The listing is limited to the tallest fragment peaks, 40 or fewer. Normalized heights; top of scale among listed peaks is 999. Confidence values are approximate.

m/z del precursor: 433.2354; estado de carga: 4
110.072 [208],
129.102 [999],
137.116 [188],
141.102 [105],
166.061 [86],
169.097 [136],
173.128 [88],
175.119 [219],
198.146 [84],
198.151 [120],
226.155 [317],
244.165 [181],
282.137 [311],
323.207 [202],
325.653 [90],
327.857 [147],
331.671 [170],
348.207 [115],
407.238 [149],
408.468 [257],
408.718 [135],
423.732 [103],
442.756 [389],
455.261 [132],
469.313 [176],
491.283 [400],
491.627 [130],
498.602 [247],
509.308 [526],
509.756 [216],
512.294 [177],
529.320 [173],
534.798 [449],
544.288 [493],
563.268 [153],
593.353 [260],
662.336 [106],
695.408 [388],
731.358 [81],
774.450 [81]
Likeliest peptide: VHRGPDSPAGQVPTRR (prob. 99%)
PTMs: none
Elemental formula: C72H120N28O22
Monoisotopic mass: 1728.9132 Da
Precursor mass error: -0.4 ppm
Matched intensity: 42%
Observed mass: 1728.912 Da
Ion assignments: 175.119 is y1, 529.320 is y4, 407.238 is y7++, 442.756 is y8++, 491.283 is y9++, 327.857 is y9+++, 534.798 is y10++, 498.602 is y14+++, 544.288 is y15+++, 408.468 is y15++++, 662.336 is b6, 331.671 is b6++, 512.294 is y4-NH3, 731.358 is b7-H2O, 110.072 is immonium H, 408.718 is y15++++ isotope

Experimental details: Sample origin: Homo sapiens. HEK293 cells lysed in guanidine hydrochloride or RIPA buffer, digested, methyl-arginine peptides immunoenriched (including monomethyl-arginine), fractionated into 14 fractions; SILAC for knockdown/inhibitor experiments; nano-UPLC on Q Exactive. Sample conditions: strain: HEK293; material: cells; method: SILAC labelling; fraction: 03. Cleavage enzyme: trypsin. The peptide ions were fragmented by HCD.